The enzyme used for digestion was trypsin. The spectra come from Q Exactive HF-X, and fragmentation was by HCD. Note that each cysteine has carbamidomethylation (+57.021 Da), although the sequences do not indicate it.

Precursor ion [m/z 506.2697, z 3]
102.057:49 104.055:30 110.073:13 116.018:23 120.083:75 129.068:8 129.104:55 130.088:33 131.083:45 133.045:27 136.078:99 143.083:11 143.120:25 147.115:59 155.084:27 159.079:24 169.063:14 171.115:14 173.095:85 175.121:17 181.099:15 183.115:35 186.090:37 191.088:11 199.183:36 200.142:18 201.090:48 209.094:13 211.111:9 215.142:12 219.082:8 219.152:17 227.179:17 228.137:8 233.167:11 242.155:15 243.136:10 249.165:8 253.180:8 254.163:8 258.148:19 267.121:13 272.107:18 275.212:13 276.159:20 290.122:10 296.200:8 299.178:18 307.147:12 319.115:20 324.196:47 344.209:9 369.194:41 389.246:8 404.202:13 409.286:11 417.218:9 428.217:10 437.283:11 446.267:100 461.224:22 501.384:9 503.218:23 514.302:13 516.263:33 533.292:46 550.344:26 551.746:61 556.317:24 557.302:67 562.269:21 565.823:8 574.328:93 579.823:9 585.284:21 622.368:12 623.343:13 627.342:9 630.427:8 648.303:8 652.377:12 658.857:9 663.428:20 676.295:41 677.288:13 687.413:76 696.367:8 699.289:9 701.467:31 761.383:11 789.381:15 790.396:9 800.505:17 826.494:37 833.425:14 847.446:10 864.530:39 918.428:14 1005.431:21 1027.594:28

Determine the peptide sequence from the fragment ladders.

The uncharged mass of the precursor at m/z 506.2697 (3+) is 1515.787 Da.

Take water plus a proton (19.018) as the start and read the y series from the C-terminus:
y1 147.115: +128.097 = K
y2 275.212: +128.097 = K
y4 501.384: +226.172 = tentatively L/I + L/I
y5 630.427: +129.043 = E
y6 701.467: +71.040 = A
y7 864.530: +163.063 = Y
y8 1027.594: +163.064 = Y
Mass difference, last y ion to MH+: 489.20 = residues left unassigned

That gives [gap 489.20]YYAE[gap 226.172]KK; these steps do not settle the rest.

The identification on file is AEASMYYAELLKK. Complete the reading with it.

The gap of 489.20 is AEASM, calculated 489.189.
The gap of 226.172 is LL, calculated 226.168.
Peptide mass: 1515.764 Da (calculated).

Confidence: almost certain
Fragment annotation:
imm Y 136.078
a2 173.095
y1 147.115
y1-H2O 129.104
imm E 102.057
b2 201.090
y7 864.530
y1-NH3 130.088
y6 701.467
imm M 104.055
y8 1027.594
y2 275.212
y8²⁺ 514.302
y10²⁺ 623.343
internal ASM 290.122
y11²⁺ 658.857
y9²⁺ 579.823
y4 501.384
y5 630.427